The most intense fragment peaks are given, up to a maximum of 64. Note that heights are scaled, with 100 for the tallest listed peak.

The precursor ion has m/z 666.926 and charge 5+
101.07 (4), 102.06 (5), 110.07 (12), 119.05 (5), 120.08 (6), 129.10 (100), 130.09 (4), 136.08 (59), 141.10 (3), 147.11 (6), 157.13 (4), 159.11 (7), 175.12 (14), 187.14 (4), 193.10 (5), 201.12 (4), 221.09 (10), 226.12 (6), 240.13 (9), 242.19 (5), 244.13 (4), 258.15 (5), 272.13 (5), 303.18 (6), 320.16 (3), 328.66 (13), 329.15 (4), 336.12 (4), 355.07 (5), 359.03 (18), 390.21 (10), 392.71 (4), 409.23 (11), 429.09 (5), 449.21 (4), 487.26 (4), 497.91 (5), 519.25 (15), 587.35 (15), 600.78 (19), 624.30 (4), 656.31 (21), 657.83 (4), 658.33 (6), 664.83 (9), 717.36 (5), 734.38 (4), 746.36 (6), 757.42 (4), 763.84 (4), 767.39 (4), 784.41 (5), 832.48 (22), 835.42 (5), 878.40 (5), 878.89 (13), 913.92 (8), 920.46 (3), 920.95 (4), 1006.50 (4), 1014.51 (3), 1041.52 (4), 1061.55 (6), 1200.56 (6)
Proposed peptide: YGVEKDKWDKAALGYDYKGETEKHESQR 99%
Mods: none
Chemical formula: C147H220N40O49
Theoretical neutral mass: 3329.5953 Da
Matched intensity: 48%
Bonds covered: 15 of 27
Protein: Hematopoietic lineage cell-specific protein (HCLS1, P14317)
Measured neutral mass: 3329.594 Da
Stretches of unproven order: Y1-G2, K5-W8, D9-L13, G14-D16, G19-E20, T21-E22
Fragment matches:
101.07 4 imm(Q)
102.06 5 imm(E)
110.07 12 imm(H)
119.05 5 none
120.08 6 none
129.10 100 none
130.09 4 none
136.08 59 imm(Y)
141.10 3 none
147.11 6 none
157.13 4 none
159.11 7 none
175.12 14 y1
187.14 4 none
193.10 5 a2
201.12 4 none
221.09 10 b2
226.12 6 none
240.13 9 int(EK-H2O)
242.19 5 none
244.13 4 int(KD)
258.15 5 int(EK)
272.13 5 none
303.18 6 y2
320.16 3 b3
328.66 13 y5(2+)
329.15 4 none
336.12 4 int(GYD)
355.07 5 none
359.03 18 none
390.21 10 y3
392.71 4 y6(2+)
409.23 11 none
429.09 5 none
449.21 4 b4
487.26 4 none
497.91 5 y12(3+)
519.25 15 y4
587.35 15 none
600.78 19 y10(2+)
624.30 4 none
656.31 21 y5
657.83 4 none
658.33 6 none
664.83 9 y11(2+)
717.36 5 none
734.38 4 none
746.36 6 y12(2+)
757.42 4 none
763.84 4 none
767.39 4 y6-NH3
784.41 5 y6
832.48 22 none
835.42 5 none
878.40 5 none
878.89 13 none
913.92 8 y15(2+)
920.46 3 b16(2+)
920.95 4 none
1006.50 4 b8
1014.51 3 y8
1041.52 4 none
1061.55 6 none
1200.56 6 y10

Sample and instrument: Origin (species): Homo sapiens. Recorded for this sample: material: peripheral blood mononuclear cells; treatment: untreated control; extract: cytoplasmic proteins; method: LC-MS/MS, Q Exactive. The digesting enzyme was trypsin. MS/MS fragmentation: HCD.